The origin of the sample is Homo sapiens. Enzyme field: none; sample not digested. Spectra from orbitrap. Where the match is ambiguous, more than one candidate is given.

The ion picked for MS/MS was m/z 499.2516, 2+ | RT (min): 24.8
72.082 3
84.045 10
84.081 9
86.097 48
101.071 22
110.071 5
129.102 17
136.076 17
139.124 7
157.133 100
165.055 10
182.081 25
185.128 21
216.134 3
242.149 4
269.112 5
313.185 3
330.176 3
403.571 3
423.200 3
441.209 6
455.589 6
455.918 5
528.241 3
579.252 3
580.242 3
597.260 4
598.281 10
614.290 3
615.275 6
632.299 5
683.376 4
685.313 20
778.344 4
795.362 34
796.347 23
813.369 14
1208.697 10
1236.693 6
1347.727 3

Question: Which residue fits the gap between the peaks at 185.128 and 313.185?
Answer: That is a gap of 128.057, so it matches glutamine (Q) (residue mass 128.059).

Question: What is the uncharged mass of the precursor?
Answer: The calculation (m/z − 1.00728) × 2 returns 996.489 Da.

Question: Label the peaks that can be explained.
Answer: 182.081: y1, 269.112: y2, 598.281: y5, 685.313: y6, 813.369: y7, 185.128: b2, 313.185: b3, 795.362: y7-H2O, 796.347: y7-NH3, 157.133: a2, 216.134: internal SK, 242.149: internal IQ, 330.176: internal SKN, 84.045: Imm-Q-NH3, 84.081: Imm-K-NH3, 86.097: Imm-L/I, 101.071: Imm-Q, 136.076: Imm-Y

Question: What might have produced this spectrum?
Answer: AIQSKNSSY
Estimated confidence: 99%
Also possible: none

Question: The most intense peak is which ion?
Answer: m/z 157.133, ion a2, the first 2 residues (AI), charge 1+, minus CO.

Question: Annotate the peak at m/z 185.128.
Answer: The peak at m/z 185.128 is b2: the first 2 residues (AI), charge 1+.